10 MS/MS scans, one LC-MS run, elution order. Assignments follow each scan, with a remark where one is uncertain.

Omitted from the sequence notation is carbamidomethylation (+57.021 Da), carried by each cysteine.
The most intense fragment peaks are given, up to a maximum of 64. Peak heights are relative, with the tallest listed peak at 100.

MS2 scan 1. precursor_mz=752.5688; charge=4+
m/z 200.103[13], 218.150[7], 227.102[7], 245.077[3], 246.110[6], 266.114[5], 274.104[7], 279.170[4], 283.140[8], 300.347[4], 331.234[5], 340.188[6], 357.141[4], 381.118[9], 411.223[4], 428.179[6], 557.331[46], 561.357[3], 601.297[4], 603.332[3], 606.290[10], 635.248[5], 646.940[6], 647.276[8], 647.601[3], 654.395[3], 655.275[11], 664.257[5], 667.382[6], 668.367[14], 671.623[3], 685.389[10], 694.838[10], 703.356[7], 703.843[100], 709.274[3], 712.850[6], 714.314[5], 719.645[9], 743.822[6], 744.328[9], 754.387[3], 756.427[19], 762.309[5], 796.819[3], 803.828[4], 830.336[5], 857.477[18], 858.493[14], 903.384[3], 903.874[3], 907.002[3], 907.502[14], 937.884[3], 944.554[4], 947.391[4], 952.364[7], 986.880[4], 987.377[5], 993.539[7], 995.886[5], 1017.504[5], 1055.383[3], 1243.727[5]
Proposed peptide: AQT[+79.9663]PENKPGHM[+15.9949]EQDEDSCTAQPELAK, 90%
Annotation: [(218.15, "y2"), (331.23, "y3"), (557.33, "y5"), (279.17, "y5++"), (685.39, "y6"), (756.43, "y7"), (857.48, "y8"), (1017.50, "y9"), (200.10, "b2"), (381.12, "b3"), (830.34, "b14++"), (952.36, "b16++"), (635.25, "b16+++"), (995.89, "b17++"), (664.26, "b17+++"), (667.38, "y6-H2O"), (668.37, "y6-NH3"), (283.14, "b3-H3PO4"), (903.38, "b16-H3PO4++"), (986.88, "b17-H2O++"), (987.38, "b17-NH3++"), (340.19, "int PEL"), (411.22, "int PELA")]

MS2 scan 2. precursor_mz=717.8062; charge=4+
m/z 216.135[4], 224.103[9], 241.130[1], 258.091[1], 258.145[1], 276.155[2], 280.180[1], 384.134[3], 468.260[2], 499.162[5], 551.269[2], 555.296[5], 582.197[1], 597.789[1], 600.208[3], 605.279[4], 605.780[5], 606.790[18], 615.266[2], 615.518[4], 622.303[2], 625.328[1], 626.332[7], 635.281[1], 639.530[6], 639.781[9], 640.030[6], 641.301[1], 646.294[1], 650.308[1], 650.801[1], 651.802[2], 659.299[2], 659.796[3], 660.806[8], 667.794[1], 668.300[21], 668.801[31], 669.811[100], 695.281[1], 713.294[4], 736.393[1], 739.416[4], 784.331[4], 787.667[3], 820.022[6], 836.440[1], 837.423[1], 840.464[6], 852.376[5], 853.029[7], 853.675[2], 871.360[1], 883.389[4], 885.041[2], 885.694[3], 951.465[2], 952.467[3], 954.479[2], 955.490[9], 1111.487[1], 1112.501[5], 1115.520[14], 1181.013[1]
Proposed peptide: SKPPPTY[+79.9663]ESEEEDKCKPMSYEEK, 35%; or SKPPPTYES[+79.9663]EEEDKCKPMSYEEK, 15%; or SKPPPT[+79.9663]YESEEEDKCKPMSYEEK, 5%
Annotation, taking the likeliest candidate: [(276.16, "y2"), (883.39, "y7"), (650.31, "y10++"), (216.14, "b2"), (258.15, "y2-H2O"), (641.30, "y10-H2O++")]

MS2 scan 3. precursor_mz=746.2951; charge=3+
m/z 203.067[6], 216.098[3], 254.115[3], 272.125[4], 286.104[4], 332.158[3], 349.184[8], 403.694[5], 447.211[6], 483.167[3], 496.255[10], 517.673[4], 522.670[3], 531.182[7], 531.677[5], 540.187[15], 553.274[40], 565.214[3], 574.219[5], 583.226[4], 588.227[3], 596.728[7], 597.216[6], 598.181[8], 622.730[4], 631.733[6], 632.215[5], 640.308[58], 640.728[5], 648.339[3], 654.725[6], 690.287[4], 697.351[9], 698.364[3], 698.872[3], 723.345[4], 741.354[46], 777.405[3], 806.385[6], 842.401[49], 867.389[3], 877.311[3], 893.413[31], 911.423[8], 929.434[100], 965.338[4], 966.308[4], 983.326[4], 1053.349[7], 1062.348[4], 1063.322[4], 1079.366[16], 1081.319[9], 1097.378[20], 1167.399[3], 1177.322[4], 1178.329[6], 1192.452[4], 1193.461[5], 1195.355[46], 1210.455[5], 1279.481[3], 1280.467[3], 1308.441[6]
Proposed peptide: DSTS[+79.9663]QHDDDNISTTSGFSSR, 60%; or DST[+79.9663]SQHDDDNISTTSGFSSR, 30%; or DS[+79.9663]TSQHDDDNISTTSGFSSR, 10%
Annotation, taking the likeliest candidate: [(349.18, "y3"), (496.26, "y4"), (553.27, "y5"), (640.31, "y6"), (741.35, "y7"), (842.40, "y8"), (929.43, "y9"), (203.07, "b2"), (1081.32, "b9"), (1195.36, "b10"), (598.18, "b10++"), (1308.44, "b11"), (654.73, "b11++"), (332.16, "y3-NH3"), (723.35, "y7-H2O"), (911.42, "y9-H2O"), (286.10, "b3-H2O"), (1097.38, "b10-H3PO4"), (1178.33, "b10-NH3"), (1210.46, "b11-H3PO4")]

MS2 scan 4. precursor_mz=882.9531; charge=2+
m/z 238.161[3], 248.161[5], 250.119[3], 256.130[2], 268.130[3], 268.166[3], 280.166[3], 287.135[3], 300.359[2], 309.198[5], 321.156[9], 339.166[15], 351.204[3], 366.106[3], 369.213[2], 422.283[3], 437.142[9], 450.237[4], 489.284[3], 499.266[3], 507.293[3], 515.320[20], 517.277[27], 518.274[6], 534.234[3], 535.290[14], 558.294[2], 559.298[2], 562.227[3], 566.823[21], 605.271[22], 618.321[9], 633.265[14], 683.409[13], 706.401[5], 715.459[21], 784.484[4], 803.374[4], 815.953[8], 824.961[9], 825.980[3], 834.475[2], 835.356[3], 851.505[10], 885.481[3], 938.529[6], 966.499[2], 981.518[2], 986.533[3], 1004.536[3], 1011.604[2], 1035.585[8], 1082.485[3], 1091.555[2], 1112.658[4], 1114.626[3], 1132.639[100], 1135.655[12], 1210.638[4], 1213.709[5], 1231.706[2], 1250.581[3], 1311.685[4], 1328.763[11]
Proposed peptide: APST[+79.9663]PVPPSPAPAPGLTK, 98%
Annotation: [(248.16, "y2"), (515.32, "y5"), (683.41, "y7"), (851.51, "y9"), (938.53, "y10"), (1035.59, "y11"), (1132.64, "y12"), (566.82, "y12++"), (1231.71, "y13"), (1328.76, "y14"), (256.13, "b3"), (437.14, "b4"), (633.27, "b6"), (1082.49, "b11"), (1250.58, "b13"), (834.48, "y9-NH3"), (1114.63, "y12-H2O"), (706.40, "y15-H3PO4++"), (339.17, "b4-H3PO4"), (535.29, "b6-H3PO4"), (605.27, "a6"), (268.17, "int PGL"), (366.11, "int PST[+79.9663]"), (369.21, "int PGLT"), (450.24, "int PPSPA"), (562.23, "int PST[+79.9663]PV")]

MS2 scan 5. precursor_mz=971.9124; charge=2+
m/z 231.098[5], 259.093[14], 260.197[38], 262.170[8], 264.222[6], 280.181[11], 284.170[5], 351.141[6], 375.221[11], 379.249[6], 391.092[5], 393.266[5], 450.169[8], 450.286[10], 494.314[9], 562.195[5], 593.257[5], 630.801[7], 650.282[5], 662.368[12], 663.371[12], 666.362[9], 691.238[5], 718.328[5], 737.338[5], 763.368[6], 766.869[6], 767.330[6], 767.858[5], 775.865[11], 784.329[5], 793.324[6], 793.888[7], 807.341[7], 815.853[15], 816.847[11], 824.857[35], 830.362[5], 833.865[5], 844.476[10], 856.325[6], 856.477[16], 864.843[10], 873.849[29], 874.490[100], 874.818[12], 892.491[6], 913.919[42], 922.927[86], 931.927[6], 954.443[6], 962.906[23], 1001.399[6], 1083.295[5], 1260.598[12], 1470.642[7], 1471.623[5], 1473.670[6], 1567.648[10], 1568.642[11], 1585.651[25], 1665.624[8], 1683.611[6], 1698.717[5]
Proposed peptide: EEISGS[+79.9663]PERDICDDIK, 65%; or EEIS[+79.9663]GSPERDICDDIK, 35%
Annotation, taking the likeliest candidate: [(260.20, "y2"), (375.22, "y3"), (650.28, "y5"), (763.37, "y6"), (1260.60, "y10"), (630.80, "y10++"), (259.09, "b2"), (1683.61, "b14"), (1473.67, "y13-H3PO4"), (737.34, "y13-H3PO4++"), (793.89, "y14-H3PO4++"), (833.87, "y14-H2O++"), (1585.65, "b14-H3PO4"), (1665.62, "b14-H2O"), (793.32, "b14-H3PO4++"), (1698.72, "b15-H3PO4"), (231.10, "a2"), (922.93, "prec-H3PO4++"), (962.91, "prec-H2O++"), (391.09, "int CDD")]

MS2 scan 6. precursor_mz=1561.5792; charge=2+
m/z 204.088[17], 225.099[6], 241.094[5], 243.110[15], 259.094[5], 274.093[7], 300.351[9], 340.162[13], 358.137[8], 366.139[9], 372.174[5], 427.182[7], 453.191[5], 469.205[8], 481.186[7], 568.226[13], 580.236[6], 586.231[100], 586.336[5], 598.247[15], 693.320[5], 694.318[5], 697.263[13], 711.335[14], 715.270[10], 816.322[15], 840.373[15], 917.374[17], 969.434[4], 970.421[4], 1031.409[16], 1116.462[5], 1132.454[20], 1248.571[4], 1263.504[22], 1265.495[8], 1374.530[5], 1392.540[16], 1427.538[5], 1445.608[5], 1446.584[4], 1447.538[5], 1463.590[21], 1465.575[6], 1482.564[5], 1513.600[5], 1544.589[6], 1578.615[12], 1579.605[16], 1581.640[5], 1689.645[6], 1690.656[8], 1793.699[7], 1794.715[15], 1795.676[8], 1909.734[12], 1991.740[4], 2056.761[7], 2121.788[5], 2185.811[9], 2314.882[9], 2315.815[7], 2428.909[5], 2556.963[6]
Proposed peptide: GNS[+79.9663]VEELEEM[+15.9949]DSQDAEMTNTTEPMDHS, 99%
Annotation: [(243.11, "y2"), (358.14, "y3"), (586.23, "y5"), (715.27, "y6"), (816.32, "y7"), (917.37, "y8"), (1031.41, "y9"), (1132.45, "y10"), (1263.50, "y11"), (1392.54, "y12"), (1463.59, "y13"), (1578.62, "y14"), (1793.70, "y16"), (225.10, "y2-H2O"), (568.23, "y5-H2O"), (697.26, "y6-H2O"), (1374.53, "y12-H2O"), (1689.65, "y15-NH3"), (241.09, "b3-H3PO4"), (340.16, "b4-H3PO4"), (469.21, "b5-H3PO4"), (598.25, "b6-H3PO4"), (711.34, "b7-H3PO4"), (840.37, "b8-H3PO4"), (969.43, "b9-H3PO4"), (1116.46, "b10-H3PO4"), (1446.58, "b13-H3PO4"), (259.09, "int EE"), (481.19, "int PMDH"), (1579.61, "y14 isotope"), (1690.66, "y15-NH3 isotope"), (1794.72, "y16 isotope")]

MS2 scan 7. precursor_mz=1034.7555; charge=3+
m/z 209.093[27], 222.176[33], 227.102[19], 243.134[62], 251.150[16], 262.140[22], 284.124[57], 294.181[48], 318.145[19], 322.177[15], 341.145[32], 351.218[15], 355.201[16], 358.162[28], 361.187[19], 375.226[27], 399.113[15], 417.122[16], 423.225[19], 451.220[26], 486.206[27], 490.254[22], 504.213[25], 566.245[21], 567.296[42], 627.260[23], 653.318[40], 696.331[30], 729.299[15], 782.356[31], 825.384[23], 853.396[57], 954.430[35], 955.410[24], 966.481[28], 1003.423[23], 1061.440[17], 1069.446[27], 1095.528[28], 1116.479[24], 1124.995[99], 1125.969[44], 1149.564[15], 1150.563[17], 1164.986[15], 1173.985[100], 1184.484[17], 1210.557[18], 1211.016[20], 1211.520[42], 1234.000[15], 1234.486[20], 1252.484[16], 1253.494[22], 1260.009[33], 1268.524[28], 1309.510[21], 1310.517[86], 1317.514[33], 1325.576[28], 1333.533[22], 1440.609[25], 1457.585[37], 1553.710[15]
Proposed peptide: EPLEDGDPEDDRT[+79.9663]LDDDELAEYDLDK, 99%
Annotation: [(262.14, "y2"), (375.23, "y3"), (490.25, "y4"), (653.32, "y5"), (782.36, "y6"), (853.40, "y7"), (966.48, "y8"), (1095.53, "y9"), (1210.56, "y10"), (1325.58, "y11"), (1440.61, "y12"), (1553.71, "y13"), (1003.42, "y16++"), (1173.99, "y19++"), (1260.01, "y21++"), (1317.51, "y22++"), (227.10, "b2"), (954.43, "y16-H3PO4++"), (1125.00, "y19-H3PO4++"), (1164.99, "y19-H2O++"), (1211.02, "y21-H3PO4++"), (1268.52, "y22-H3PO4++"), (209.09, "b2-H2O"), (322.18, "b3-H2O"), (451.22, "b4-H2O"), (566.25, "b5-H2O"), (243.13, "int LE"), (358.16, "int LED"), (1211.52, "y21-H3PO4++ isotope")]

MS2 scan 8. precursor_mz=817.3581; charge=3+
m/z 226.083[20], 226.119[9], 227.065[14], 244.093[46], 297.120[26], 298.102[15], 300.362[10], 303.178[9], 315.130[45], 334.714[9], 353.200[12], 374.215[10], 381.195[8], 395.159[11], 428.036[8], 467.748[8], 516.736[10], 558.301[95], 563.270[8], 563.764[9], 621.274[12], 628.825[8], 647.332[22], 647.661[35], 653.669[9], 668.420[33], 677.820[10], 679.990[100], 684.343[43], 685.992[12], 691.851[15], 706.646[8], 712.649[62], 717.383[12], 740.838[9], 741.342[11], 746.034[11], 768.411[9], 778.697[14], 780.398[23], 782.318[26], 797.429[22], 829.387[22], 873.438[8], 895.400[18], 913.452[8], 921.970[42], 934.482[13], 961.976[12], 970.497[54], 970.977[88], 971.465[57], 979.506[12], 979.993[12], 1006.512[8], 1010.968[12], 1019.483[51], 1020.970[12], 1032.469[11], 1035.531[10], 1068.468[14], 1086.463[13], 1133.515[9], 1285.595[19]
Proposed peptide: QDAPPWGS[+79.9663]GVELTHLGS[+79.9663]PSAQR, 99%
Annotation: [(303.18, "y2"), (374.22, "y3"), (558.30, "y5"), (782.32, "y7"), (895.40, "y8"), (1032.47, "y9"), (516.74, "y9++"), (1133.52, "y10"), (1068.47, "y19++"), (712.65, "y19+++"), (244.09, "b2"), (315.13, "b3"), (684.34, "y7-H3PO4"), (797.43, "y8-H3PO4"), (934.48, "y9-H3PO4"), (467.75, "y9-H3PO4++"), (1035.53, "y10-H3PO4"), (717.38, "y14-H3PO4++"), (829.39, "y16-H3PO4++"), (1019.48, "y19-H3PO4++"), (226.08, "b2-H2O"), (227.07, "b2-NH3"), (297.12, "b3-H2O"), (298.10, "b3-NH3"), (395.16, "b4-NH3"), (381.20, "int PPW")]

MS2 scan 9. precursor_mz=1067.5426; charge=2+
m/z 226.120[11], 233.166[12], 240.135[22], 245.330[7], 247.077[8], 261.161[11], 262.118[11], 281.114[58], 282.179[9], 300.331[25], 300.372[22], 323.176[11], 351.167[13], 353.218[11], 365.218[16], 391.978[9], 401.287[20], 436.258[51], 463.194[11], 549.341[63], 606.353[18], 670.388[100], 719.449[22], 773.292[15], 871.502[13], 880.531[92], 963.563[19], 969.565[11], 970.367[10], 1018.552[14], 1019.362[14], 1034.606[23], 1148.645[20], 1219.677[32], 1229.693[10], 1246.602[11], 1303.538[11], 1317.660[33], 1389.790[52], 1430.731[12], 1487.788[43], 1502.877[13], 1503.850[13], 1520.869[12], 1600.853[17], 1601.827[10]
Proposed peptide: LT[+79.9663]PAAIGIANAT[+79.9663]PIPGDLLR, 99%
Annotation: [(401.29, "y3"), (670.39, "y6"), (880.53, "y8"), (1246.60, "y11"), (1317.66, "y12"), (1430.73, "y13"), (1487.79, "y14"), (1600.85, "y15"), (463.19, "b4"), (963.56, "y9-H3PO4"), (1034.61, "y10-H3PO4"), (1148.65, "y11-H3PO4"), (1219.68, "y12-H3PO4"), (1389.79, "y14-H3PO4"), (1502.88, "y15-H3PO4"), (871.50, "y18-H3PO4++"), (365.22, "b4-H3PO4"), (436.26, "b5-H3PO4"), (549.34, "b6-H3PO4"), (606.35, "b7-H3PO4"), (719.45, "b8-H3PO4"), (1018.55, "prec-H3PO4++"), (240.14, "int PAA"), (353.22, "int PAAI")]

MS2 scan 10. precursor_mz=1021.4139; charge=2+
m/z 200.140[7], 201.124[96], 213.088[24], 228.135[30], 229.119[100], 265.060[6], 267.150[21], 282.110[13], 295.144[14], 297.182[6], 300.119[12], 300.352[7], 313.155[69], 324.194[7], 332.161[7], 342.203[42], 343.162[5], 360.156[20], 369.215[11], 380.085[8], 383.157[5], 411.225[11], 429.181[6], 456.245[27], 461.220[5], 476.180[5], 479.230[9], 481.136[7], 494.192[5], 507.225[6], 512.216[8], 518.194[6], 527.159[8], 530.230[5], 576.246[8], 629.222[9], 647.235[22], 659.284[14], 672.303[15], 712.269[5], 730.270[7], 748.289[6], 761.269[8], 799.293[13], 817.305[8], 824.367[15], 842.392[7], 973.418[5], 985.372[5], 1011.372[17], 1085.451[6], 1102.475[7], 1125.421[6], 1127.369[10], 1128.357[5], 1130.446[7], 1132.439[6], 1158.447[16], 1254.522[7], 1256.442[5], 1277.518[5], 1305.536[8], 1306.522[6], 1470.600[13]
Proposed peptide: DILNPDSSMETS[+79.9663]PDFFF, 85%; or DILNPDSSMET[+79.9663]SPDFFF, 10%
Annotation, taking the likeliest candidate: [(313.16, "y2"), (672.30, "y5"), (229.12, "b2"), (342.20, "b3"), (456.25, "b4"), (842.39, "b8"), (1102.48, "b10"), (295.14, "y2-H2O"), (324.19, "b3-H2O"), (1085.45, "b10-NH3"), (201.12, "a2"), (200.14, "int LN-CO"), (213.09, "int PD"), (228.14, "int LN"), (265.06, "int S[+79.9663]P"), (282.11, "int PDS-H2O"), (300.12, "int PDS"), (360.16, "int PDF"), (380.09, "int S[+79.9663]PD"), (481.14, "int TS[+79.9663]PD"), (507.23, "int PDFF"), (518.19, "int PDSSM"), (647.24, "int PDSSME")]

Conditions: The sample was taken from Homo sapiens. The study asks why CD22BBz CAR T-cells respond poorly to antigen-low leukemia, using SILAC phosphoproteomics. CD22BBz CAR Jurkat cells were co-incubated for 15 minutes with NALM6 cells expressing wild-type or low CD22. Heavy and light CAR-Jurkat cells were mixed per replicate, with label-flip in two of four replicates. SDS/TCEP lysis, SP3 digestion with Lys-C/trypsin, TiO2 then Fe-NTA phosphopeptide enrichment, high-pH C18 fractionation into 12 concatenated fractions; SILAC (light/medium/heavy) analysed on Q Exactive HF-X. Recorded for this sample: strain: Jurkat (CD22BBz CAR clone) co-incubated with NALM6; material: cells; time: 15 min co-incubation; extract: phosphopeptides (TiO2 and Fe-NTA enrichment); fraction: high pH fraction 6. Digestion: trypsin. Fragment spectra were generated by HCD and measured on Q Exactive HF-X.